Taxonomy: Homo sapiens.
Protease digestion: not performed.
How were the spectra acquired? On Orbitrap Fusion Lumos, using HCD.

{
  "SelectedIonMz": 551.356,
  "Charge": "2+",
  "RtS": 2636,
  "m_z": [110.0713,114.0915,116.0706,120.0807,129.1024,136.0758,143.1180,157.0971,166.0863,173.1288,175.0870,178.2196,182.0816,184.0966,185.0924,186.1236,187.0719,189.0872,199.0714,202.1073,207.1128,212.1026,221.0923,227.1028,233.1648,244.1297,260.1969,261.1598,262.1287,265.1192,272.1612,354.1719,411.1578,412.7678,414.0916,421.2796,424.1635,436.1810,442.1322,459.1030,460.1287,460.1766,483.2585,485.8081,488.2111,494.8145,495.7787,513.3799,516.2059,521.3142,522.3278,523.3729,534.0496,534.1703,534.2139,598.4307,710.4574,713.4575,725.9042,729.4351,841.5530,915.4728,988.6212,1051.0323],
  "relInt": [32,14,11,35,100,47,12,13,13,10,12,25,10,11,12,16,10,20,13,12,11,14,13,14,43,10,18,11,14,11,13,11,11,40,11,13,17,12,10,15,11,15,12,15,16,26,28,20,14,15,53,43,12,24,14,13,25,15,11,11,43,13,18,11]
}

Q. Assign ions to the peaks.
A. y2 +KL at 260.1969; y5 +KPI at 598.4307; y6 +D at 713.4575; y7 +K at 841.5530; y7^2 at 421.2796; y8 +F at 988.6212; y8^2 at 494.8145; b2 +IF at 261.1598; b6 at 729.4351; b8^2 +IK at 485.8081; y1-H2O at 114.0915; y7-NH3^2 at 412.7678; b4-NH3^2 at 244.1297; a2 at 233.1648; F immonium at 120.0807

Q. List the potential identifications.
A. IFKDKPIKL 0.99

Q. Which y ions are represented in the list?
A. y2, y5, y6, y7 and y8.

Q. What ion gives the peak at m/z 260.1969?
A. You are looking at y2 at m/z 260.1969, which corresponds to the last 2 residues (KL), charge 1+.

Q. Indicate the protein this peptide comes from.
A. SH3 domain-containing kinase-binding protein 1 (SH3KBP1, Q96B97), residues 218 to 226.

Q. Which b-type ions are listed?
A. b2, b6 and b8.